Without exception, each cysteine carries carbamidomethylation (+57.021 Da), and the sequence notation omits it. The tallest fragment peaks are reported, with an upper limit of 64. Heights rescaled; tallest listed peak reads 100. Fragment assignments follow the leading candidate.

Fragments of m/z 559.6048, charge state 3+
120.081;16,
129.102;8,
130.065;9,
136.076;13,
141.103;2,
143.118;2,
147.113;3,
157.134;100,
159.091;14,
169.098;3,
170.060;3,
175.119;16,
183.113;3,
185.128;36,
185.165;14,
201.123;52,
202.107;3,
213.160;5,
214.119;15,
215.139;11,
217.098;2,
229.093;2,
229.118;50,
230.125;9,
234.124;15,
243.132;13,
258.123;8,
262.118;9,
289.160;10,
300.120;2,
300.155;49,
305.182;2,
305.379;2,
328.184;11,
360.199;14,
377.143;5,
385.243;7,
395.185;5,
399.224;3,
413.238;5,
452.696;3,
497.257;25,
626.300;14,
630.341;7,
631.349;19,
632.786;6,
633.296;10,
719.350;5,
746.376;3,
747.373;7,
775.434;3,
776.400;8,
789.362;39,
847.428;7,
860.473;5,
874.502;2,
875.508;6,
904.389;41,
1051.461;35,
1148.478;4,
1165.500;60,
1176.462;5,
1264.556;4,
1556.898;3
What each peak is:
  175.119 y1 +R
  289.160 y2 +N
  360.199 y3 +A
  497.257 y4 +H
  626.300 y5 +E
  789.362 y6 +Y
  395.185 y6++
  904.389 y7 +D
  452.696 y7++
  1051.461 y8 +F
  1165.500 y9 +N
  632.786 y10++ +V
  185.128 b2 +AL
  300.155 b3 +D
  413.238 b4 +L
  1148.478 y9-NH3
  157.134 a2
  385.243 a4
  185.165 internal-LV-CO
  201.123 internal-LD-CO
  213.160 internal-LV
  214.119 internal-VN
  229.118 internal-LD
  234.124 internal-NF-CO
  262.118 internal-NF
  328.184 internal-DLV
  377.143 internal-NFD
  120.081 F immonium
  136.076 Y immonium
Putative peptide: ALDLVNFDYEHANR 0.99
Mods: none | Formula: C74H109N21O24 | Theoretical neutral mass: 1675.7954 Da | Precursor mass error: -1.7 ppm | Bond coverage: 12 of 13 | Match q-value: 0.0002 | Observed mass: 1675.793 Da | Specificity: one end was not made by the enzyme | Stretches of unproven order: A1-L2

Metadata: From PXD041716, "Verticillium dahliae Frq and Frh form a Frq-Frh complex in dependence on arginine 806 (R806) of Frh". Taxonomy: Verticillium dahliae JR2. Experimental condition: strain: JR2; material: mycelium; medium: simulated xylem medium; time: 2 days; extract: GFP pull-down eluate. The protease here was trypsin. The experiment used Q Exactive HF as its mass spectrometer. Fragment m/z values are singly charged equivalents where a charge could be assigned, and as recorded otherwise.